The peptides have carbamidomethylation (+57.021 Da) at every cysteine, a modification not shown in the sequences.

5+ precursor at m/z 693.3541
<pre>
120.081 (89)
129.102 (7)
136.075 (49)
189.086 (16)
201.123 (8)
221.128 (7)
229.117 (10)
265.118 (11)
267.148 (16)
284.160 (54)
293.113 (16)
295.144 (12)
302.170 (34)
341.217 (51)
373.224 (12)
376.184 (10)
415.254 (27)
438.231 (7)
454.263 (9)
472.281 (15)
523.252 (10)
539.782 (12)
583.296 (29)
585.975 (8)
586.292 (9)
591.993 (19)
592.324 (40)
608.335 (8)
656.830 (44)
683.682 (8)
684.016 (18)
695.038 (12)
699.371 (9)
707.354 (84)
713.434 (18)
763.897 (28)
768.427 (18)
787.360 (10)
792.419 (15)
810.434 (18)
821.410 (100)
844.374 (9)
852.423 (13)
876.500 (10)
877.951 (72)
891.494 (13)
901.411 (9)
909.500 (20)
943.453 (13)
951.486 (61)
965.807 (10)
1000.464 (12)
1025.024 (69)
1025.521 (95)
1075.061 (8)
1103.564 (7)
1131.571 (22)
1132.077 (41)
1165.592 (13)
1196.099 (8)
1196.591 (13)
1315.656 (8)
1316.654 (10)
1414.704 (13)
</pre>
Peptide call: STILGPPGSVYEGGVFFLDITFSSDYPFKPPK (99%)
Molecular formula: C166H240N34O47; Matched intensity: 84%; Backbone bonds with an ion: 20 of 31
Ions assigned:
m/z 341.217: y3
m/z 713.434: y6
m/z 876.500: y7
m/z 539.782: y9++
m/z 1165.592: y10
m/z 583.296: y10++
m/z 656.830: y11++
m/z 707.354: y12++
m/z 763.897: y13++
m/z 821.410: y14++
m/z 877.951: y15++
m/z 951.486: y16++
m/z 1025.024: y17++
m/z 683.682: y17+++
m/z 1131.571: y20++
m/z 1196.099: y21++
m/z 189.086: b2
m/z 302.170: b3
m/z 415.254: b4
m/z 810.434: b9
m/z 909.500: b10
m/z 1315.656: b14
m/z 129.102: y1-H2O
m/z 284.160: b3-H2O
m/z 454.263: b5-H2O
m/z 792.419: b9-H2O
m/z 891.494: b10-H2O
m/z 201.123: internal LD-CO
m/z 229.117: internal LD
m/z 265.118: internal YE-CO
m/z 267.148: internal FF-CO
m/z 293.113: internal YE
m/z 295.144: internal FF
m/z 373.224: internal PFK
m/z 376.184: internal FLD
m/z 438.231: internal PPGSV
m/z 523.252: internal FFLD
m/z 120.081: F immonium
m/z 136.075: Y immonium
m/z 684.016: y17+++ iso1
m/z 1025.521: y17++ iso1
m/z 1132.077: y20++ iso1
m/z 1196.591: y21++ iso1
m/z 1316.654: b14 iso1

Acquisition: The sample was prepared from Homo sapiens. The sample was digested using trypsin. Precursors were fragmented using HCD.